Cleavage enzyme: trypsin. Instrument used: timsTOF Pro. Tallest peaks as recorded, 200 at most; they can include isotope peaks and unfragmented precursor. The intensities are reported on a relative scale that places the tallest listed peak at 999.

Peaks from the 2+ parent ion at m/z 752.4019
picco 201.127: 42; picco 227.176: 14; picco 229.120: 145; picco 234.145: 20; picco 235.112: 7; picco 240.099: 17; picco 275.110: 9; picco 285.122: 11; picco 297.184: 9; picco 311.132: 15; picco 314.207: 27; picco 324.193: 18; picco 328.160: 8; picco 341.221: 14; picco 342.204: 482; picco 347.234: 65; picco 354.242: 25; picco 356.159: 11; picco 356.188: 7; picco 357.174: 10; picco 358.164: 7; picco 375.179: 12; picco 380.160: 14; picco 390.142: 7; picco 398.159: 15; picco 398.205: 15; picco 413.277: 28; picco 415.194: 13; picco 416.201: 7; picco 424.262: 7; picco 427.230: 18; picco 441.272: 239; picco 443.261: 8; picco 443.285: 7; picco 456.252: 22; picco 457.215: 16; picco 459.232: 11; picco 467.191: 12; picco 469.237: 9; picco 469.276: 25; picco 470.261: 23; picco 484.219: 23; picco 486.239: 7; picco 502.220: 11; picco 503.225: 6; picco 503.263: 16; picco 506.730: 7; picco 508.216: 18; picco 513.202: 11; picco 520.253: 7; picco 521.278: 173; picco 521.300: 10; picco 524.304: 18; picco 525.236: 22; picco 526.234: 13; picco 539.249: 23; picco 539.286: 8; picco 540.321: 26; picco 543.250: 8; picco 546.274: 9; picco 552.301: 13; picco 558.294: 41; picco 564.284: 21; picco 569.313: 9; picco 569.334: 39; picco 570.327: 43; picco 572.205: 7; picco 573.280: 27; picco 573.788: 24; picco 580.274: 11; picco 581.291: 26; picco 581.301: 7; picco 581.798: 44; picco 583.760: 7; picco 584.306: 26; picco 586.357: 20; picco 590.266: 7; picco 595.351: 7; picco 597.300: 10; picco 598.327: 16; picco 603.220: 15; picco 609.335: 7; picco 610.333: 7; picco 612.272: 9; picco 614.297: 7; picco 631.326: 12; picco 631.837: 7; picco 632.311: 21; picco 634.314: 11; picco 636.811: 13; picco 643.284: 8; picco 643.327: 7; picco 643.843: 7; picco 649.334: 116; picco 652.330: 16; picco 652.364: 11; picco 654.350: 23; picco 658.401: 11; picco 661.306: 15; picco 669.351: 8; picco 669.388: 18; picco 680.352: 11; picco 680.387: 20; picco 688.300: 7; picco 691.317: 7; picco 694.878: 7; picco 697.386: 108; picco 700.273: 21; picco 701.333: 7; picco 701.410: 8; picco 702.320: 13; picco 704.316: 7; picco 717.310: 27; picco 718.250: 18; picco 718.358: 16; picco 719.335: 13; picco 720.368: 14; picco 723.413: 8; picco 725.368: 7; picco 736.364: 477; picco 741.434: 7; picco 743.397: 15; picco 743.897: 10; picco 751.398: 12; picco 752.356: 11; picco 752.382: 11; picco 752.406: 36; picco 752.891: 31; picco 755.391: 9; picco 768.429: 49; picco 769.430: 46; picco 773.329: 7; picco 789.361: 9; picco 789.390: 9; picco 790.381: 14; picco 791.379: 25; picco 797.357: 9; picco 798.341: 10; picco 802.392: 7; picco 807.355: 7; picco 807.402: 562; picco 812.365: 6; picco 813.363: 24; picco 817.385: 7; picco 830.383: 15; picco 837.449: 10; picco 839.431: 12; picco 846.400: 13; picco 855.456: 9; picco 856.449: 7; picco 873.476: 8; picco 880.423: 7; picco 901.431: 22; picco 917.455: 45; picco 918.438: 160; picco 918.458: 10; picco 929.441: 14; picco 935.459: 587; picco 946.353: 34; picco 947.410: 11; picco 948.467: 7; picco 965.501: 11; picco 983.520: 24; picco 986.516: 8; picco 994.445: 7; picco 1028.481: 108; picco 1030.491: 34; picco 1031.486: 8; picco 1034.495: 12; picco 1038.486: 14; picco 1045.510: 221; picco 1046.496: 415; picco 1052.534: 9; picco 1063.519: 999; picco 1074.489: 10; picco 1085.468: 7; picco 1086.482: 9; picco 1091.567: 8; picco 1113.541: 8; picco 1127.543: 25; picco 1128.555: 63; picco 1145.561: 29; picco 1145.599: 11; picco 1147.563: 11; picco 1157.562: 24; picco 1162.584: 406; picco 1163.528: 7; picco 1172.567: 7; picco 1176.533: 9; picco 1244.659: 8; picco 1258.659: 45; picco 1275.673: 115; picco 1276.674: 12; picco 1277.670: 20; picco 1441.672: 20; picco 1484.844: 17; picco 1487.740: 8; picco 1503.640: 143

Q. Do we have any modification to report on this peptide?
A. Yes, record propionamide on C10.

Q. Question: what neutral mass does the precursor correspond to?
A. Neutral mass: 1502.789 Da; formula: (m/z − 1.00728) × 2.

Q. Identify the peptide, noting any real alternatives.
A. DLLVQQASQC(pam)LSK - 99%

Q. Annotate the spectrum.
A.
- 234.145: y2
- 347.234: y3
- 521.278: y4
- 649.334: y5
- 736.364: y6
- 807.402: y7
- 935.459: y8
- 1063.519: y9
- 1162.584: y10
- 581.798: y10 2+
- 1275.673: y11
- 694.878: y12 2+
- 229.120: b2
- 342.204: b3
- 441.272: b4
- 569.334: b5
- 697.386: b6
- 768.429: b7
- 855.456: b8
- 983.520: b9
- 1157.562: b10
- 503.263: y4-H2O
- 631.326: y5-H2O
- 632.311: y5-NH3
- 718.358: y6-H2O
- 719.335: y6-NH3
- 789.390: y7-H2O
- 790.381: y7-NH3
- 917.455: y8-H2O
- 918.438: y8-NH3
- 459.232: y8-H2O 2+
- 1045.510: y9-H2O
- 1046.496: y9-NH3
- 1145.561: y10-NH3
- 573.280: y10-NH3 2+
- 1258.659: y11-NH3
- 324.193: b3-H2O
- 552.301: b5-NH3
- 680.352: b6-NH3
- 837.449: b8-H2O
- 965.501: b9-H2O
- 201.127: a2
- 314.207: a3
- 413.277: a4
- 743.397: precursor-H2O 2+
- 227.176: internal LL
- 328.160: internal QQA
- 341.221: internal LVQ
- 390.142: internal SQC(pam)
- 415.194: internal QQAS
- 427.230: internal VQQA
- 469.276: internal LVQQ
- 503.225: internal SQC(pam)L
- 416.201: internal QQAS M+1
- 743.897: precursor-H2O 2+ M+1
- 769.430: b7 M+1
- 918.458: y8-H2O M+1
- 1276.674: y11 M+1